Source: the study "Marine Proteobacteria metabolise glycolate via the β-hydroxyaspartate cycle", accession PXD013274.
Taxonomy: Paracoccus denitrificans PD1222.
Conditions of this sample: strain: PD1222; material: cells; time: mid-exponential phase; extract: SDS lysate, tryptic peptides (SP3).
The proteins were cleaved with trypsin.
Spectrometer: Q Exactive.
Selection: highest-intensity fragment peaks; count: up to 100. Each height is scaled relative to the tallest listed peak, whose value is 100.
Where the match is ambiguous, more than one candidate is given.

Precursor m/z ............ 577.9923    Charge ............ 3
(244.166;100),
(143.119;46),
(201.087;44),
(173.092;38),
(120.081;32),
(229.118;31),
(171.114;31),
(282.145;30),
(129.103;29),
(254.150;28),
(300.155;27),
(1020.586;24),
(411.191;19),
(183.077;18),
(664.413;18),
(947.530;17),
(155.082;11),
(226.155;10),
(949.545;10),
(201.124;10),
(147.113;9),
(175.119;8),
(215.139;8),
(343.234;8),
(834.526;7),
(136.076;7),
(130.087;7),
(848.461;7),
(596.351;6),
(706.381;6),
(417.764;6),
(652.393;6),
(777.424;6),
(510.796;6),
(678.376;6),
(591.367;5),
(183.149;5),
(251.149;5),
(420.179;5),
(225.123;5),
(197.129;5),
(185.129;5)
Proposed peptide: EAVELGLADGIAHLVPK
Reliability: very high, 99%
Modified residues: none | Protein: Peptidase S49 (Pden_2309, A1B4F6) | Position in protein: 202-218 | Taxon: Paracoccus denitrificans | Precursor neutral mass: 1730.955 Da | Stretches of unproven order: E1-A2, L5-L7, G10-I11, A12-L14
What each peak is: 244.166 y2, 143.119 int(AV-CO), 201.087 b2, 173.092 a2, 229.118 int(VE), 171.114 int(AV), 282.145 b3-H2O, 129.103 y1-H2O, 300.155 b3, 1020.586 y10, 411.191 b4-H2O, 183.077 b2-H2O, 664.413 y6, 226.155 y2-H2O, 949.545 y9, 201.124 int(VE-CO), 147.113 y1, 343.234 y3, 834.526 y8, 130.087 y1-NH3, 417.764 y8^2+, 652.393 y13^2+, 510.796 y10^2+, 251.149 int(HL), 197.129 int(VP), 185.129 int(LA)